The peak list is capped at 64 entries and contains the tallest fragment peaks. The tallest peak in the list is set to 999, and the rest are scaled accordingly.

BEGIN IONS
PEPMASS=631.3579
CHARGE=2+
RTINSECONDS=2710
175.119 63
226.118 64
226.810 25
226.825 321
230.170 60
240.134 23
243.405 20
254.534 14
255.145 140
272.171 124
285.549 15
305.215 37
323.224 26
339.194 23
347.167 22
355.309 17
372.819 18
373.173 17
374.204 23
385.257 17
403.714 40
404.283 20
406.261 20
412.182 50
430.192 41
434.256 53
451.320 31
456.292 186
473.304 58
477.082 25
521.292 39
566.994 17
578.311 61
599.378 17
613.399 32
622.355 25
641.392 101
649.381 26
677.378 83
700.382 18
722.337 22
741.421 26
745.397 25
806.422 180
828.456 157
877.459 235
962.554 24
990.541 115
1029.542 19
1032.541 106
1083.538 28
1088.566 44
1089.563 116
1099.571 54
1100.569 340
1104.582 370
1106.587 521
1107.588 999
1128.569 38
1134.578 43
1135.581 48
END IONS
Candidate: [TMTpro]-ESGVEAIPR
Confidence: almost certain
Alternatives: n/a
Modifications: a TMTpro tag on the N-terminus; Formula: C48[13C]7H93N13[15N]2O18; Mass error: +1.1 ppm; Explained intensity: 29%; Cleavages seen: 8 of 8; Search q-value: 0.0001; Measured neutral mass: 1260.701 Da
Peak labels:
  175.12 y1
  255.15 y2-17
  272.17 y2
  305.22 cleaved tag
  373.17 SGVE internal
  385.26 y3
  406.26 a1
  434.26 b1
  456.29 y4
  521.29 b2
  578.31 b3
  622.36 p-18^2+
  649.38 a4
  677.38 b4
  741.42 y7
  806.42 b5
  828.46 y8
  877.46 b6
  990.54 b7

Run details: Proteolytic enzyme: trypsin. Which instrument? Orbitrap Fusion Lumos.